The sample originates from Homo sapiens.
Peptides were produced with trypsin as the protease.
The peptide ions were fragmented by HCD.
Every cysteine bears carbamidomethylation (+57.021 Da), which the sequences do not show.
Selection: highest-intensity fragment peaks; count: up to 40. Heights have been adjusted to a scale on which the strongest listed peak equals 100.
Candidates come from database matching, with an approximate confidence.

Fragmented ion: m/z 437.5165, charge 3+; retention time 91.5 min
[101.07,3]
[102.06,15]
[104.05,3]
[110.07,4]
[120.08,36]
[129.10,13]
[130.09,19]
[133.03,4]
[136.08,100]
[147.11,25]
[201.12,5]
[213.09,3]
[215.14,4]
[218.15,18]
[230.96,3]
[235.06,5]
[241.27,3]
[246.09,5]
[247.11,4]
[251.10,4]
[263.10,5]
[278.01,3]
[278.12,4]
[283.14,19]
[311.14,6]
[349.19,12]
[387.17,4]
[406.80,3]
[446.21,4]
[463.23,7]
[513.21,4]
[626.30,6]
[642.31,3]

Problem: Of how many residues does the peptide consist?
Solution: Number of residues: 11.

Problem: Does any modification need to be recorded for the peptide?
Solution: No, nothing to report.

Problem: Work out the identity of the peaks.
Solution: 147.11 [y1] | 218.15 [y2] | 349.19 [y3] | 463.23 [y4] | 626.30 [y5] | 311.14 [b2] | 129.10 [y1-H2O] | 130.09 [y1-NH3] | 201.12 [y2-NH3] | 446.21 [y4-NH3] | 283.14 [a2] | 246.09 [int. NM] | 263.10 [int. FD] | 104.05 [imm(M)] | 120.08 [imm(F)] | 136.08 [imm(Y)]

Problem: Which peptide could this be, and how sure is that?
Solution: YFDSGDYNMAK
Conf.: 0.99
Alternative assignments: nothing close

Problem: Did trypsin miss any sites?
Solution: It has none.

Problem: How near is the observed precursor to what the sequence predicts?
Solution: The m/z should be 437.5168 in theory, so the error is -0.6 ppm.

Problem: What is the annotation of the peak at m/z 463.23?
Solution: The peak at m/z 463.23 is assigned to y4, which represents the last 4 residues (NMAK), charge 1+.